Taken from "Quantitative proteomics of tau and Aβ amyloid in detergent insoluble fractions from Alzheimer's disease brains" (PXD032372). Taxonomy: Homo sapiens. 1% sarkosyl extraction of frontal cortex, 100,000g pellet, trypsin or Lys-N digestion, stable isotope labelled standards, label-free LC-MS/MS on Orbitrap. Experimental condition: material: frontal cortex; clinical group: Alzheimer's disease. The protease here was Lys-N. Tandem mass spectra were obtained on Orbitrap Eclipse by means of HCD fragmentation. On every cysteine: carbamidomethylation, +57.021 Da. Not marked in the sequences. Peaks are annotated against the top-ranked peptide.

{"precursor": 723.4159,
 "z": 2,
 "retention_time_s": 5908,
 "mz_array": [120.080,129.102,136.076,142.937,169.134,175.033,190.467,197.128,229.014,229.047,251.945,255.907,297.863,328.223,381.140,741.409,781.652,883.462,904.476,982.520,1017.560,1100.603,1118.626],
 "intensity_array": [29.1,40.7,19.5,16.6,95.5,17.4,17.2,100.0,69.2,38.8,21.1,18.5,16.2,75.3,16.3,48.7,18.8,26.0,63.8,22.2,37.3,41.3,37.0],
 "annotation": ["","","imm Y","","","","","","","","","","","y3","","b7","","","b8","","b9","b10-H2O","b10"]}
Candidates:
1. KALEVAEYLTPVL 90%
Mods: none
Elemental formula: C68H112N14O20
Monoisotopic mass: 1444.8177 Da
Share of listed intensity explained: 36%
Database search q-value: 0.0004
From protein: Ubiquitin-like-conjugating enzyme ATG3 (ATG3, Q9NT62)
Organism: Homo sapiens
Observed mass: 1444.817 Da
Residues whose order the peaks leave open: K1-E7, P11-L13